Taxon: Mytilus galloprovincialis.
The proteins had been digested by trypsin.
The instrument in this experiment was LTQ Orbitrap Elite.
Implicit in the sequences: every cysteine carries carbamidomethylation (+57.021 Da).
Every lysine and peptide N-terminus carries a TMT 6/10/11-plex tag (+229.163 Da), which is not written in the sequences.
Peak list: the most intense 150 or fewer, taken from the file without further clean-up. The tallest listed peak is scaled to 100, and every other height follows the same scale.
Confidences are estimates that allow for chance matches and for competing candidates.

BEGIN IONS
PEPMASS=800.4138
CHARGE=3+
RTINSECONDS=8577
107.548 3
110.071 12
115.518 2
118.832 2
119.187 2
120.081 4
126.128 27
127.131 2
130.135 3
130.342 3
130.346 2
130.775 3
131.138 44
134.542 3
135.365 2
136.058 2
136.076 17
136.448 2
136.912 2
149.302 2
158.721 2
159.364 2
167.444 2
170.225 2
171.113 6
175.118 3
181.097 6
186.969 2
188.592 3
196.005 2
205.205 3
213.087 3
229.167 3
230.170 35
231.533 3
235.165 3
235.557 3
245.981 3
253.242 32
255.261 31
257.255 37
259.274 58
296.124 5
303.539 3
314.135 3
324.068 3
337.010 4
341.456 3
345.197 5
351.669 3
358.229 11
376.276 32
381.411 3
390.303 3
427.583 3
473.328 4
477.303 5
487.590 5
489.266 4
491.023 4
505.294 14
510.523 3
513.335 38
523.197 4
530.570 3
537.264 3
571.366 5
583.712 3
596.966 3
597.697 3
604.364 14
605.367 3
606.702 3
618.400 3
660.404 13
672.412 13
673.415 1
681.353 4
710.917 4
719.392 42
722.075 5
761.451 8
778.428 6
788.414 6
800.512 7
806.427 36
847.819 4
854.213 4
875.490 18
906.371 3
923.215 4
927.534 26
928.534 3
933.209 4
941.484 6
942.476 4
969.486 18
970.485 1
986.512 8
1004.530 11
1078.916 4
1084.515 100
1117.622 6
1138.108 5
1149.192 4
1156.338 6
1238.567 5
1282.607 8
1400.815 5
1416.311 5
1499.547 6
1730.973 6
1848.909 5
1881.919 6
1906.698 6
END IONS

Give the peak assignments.
1084.515,b7
131.138,reporter ion
719.392,b4
513.335,y2
806.427,b5
230.170,tag ion
376.276,y1
126.128,reporter ion
969.486,b6
875.490,y5
136.076,immonium Y
505.294,b2
604.364,b3
660.404,y3
110.071,immonium H
358.229,b1
1004.530,y6
1282.607,b9
761.451,y4
778.428,a5
788.414,b5-H2O
1117.622,y7
296.124,DPT-H2O internal
477.303,a2
120.081,immonium F
314.135,DPT internal
213.087,DP internal
605.367,b3 isotope
130.135,reporter ion
127.131,reporter ion
970.485,b6 isotope

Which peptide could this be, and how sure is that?
QFVDSYDPTIENTFHK (confident, 99%)

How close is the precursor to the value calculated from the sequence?
The mass error is -0.6 ppm, as the calculated m/z is 800.4143.

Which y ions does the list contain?
y1, y2, y3, y4, y5, y6 and y7.

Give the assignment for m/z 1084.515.
m/z 1084.515, ion b7, the first 7 residues (QFVDSYD), charge 1+.